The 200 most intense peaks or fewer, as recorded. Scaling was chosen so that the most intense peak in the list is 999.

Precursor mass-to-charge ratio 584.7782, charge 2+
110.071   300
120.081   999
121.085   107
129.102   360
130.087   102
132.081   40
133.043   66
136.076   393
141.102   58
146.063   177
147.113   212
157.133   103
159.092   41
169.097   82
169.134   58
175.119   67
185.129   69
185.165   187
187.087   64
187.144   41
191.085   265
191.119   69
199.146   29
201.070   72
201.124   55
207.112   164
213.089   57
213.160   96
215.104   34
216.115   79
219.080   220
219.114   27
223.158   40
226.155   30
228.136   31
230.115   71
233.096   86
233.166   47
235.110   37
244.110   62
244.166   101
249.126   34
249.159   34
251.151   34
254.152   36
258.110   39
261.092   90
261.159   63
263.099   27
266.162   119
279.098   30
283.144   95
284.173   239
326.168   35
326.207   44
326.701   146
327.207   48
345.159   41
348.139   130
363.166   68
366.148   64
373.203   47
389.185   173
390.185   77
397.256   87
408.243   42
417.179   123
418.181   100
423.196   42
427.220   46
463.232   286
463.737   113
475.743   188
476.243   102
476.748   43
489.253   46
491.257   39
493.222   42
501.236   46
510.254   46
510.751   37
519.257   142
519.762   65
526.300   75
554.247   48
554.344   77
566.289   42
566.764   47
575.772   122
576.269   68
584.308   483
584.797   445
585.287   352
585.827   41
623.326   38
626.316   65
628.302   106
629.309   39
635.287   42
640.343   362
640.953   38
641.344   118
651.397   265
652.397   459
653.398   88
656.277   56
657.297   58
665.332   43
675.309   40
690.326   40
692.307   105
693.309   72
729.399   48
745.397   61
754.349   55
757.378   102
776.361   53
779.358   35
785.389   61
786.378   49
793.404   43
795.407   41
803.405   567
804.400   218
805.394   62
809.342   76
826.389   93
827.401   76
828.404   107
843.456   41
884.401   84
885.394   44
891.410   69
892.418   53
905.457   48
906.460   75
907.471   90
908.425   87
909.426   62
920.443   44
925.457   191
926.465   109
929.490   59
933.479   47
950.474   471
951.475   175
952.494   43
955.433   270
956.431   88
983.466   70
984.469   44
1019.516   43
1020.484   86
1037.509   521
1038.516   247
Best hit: MSFYNELHK
Certainty: almost certain
Alternative assignments: nothing close
Modified residues: none; Calculated monoisotopic mass: 1167.5383 Da; Mass error: +3.1 ppm; Share of listed intensity explained: 43%; Cleavages seen: 8 of 8; Protein match: Nucleoporin NUP188 (Nup188, Q6ZQH8)
Matched peaks: y1 +K at 147.113, y2 +H at 284.173, y3 +L at 397.256, y4 +E at 526.300, y5 +N at 640.343, y6 +Y at 803.405, y7 +F at 950.474, y7^2 at 475.743, y8 +S at 1037.509, y8^2 at 519.257, b2 +MS at 219.080, b3 +F at 366.148, y1-H2O at 129.102, y1-NH3 at 130.087, y2-H2O at 266.162, y6-H2O at 785.389, y6-NH3 at 786.378, y8-NH3 at 1020.484, y8-H2O^2 at 510.254, b2-H2O at 201.070, b3-H2O at 348.139, a2 at 191.085, prec-H2O^2 at 575.772, internal-SF-CO at 207.112, internal-LH-CO at 223.158, internal-SF at 235.110, internal-LH at 251.151, Imm-H at 110.071, Imm-F at 120.081, Imm-Y at 136.076, Imm-F iso1 at 121.085, y7^2 iso1 at 476.243, y7^2 iso2 at 476.748, y8-H2O^2 iso1 at 510.751, y8^2 iso1 at 519.762, prec-H2O^2 iso1 at 576.269, y5 iso1 at 641.344, y7 iso1 at 951.475, y8 iso1 at 1038.516

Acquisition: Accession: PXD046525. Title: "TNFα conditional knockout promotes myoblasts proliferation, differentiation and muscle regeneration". Sample source (organism): Mus musculus. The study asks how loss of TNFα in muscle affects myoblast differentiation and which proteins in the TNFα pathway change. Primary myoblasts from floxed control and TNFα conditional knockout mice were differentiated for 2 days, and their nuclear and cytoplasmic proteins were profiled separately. Sample conditions: material: primary myoblasts; genotype: floxed control (Tnf flox); time: 2 days differentiation; extract: nuclear protein fraction. Digested with trypsin. MS2 spectra: HCD, acquired on Orbitrap Exploris 480.